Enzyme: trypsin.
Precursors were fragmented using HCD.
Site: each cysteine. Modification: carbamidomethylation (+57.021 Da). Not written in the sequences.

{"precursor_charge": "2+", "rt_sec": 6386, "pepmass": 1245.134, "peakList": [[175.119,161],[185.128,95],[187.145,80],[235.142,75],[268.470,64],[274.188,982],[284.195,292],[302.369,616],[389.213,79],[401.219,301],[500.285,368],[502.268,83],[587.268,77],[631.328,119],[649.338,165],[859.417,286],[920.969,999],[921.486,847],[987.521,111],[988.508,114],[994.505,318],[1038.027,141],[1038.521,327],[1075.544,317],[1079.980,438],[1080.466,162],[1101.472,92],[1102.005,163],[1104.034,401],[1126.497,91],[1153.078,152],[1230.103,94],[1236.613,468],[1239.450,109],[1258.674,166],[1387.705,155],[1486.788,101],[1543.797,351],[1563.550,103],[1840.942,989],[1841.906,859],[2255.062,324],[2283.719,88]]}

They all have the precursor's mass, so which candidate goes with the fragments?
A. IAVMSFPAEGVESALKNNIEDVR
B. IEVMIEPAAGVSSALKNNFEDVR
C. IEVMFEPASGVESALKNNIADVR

Result: A, IAVMSFPAEGVESALKNNIEDVR.

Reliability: secure, 99%
Interpreted peaks: 175.119 -> y1, 185.128 -> b2, 274.188 -> y2, 284.195 -> b3, 389.213 -> y3, 502.268 -> b5, 631.328 -> y5, 649.338 -> b6, 859.417 -> y7, 920.969 -> y17^2+, 987.521 -> y8, 994.505 -> y18^2+, 1038.027 -> y19^2+, 1038.521 -> y19^2+ isotope, 1153.078 -> y21^2+, 1236.613 -> prec-NH3^2+, 1258.674 -> y11, 1387.705 -> y12, 1486.788 -> y13, 1543.797 -> y14, 1840.942 -> y17, 1841.906 -> b18-NH3